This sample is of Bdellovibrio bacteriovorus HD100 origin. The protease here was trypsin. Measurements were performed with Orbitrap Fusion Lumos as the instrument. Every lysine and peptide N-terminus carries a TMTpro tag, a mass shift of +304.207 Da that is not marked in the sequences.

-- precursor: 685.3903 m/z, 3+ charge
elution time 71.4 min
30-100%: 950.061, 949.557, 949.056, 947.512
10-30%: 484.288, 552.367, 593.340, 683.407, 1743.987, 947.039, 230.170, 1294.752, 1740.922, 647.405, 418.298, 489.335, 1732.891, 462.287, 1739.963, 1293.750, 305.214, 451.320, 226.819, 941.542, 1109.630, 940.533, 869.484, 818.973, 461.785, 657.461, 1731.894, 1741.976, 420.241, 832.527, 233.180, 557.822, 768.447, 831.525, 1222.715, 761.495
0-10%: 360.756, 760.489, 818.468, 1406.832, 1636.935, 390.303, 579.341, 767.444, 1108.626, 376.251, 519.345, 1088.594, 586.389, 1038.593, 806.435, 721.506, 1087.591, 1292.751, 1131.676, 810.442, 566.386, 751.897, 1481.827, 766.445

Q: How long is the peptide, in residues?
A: It has 9 residues.

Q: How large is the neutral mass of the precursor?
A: 2053.149 Da, the result of (m/z minus 1.00728) times 3.

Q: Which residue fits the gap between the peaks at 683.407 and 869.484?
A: The spacing comes out at 186.077. That corresponds to tryptophan (W), residue mass 186.079.

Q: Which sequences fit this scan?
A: DKDFAWMTK (confidence 0.99)

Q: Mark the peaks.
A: cleaved tag 305.214, b1+ 420.241, y1+ 451.320, b3++ 484.288, y2+ 552.367, b4++ 557.822, b5++ 593.340, y3+ 683.407, b7++ 751.897, int(KDFA) 766.445, y4+ 869.484, b3-H2O+ 949.557, y6+ 1087.591, y6+ iso1 1088.594
Probable second peptide in the scan: LTQIAIADSDKLR/3 at m/z 684.75, with b2+ 519.345, b3+ 647.405, b4+ 760.489, b5+ 831.525, y7+ 1108.626, y9+ 1292.751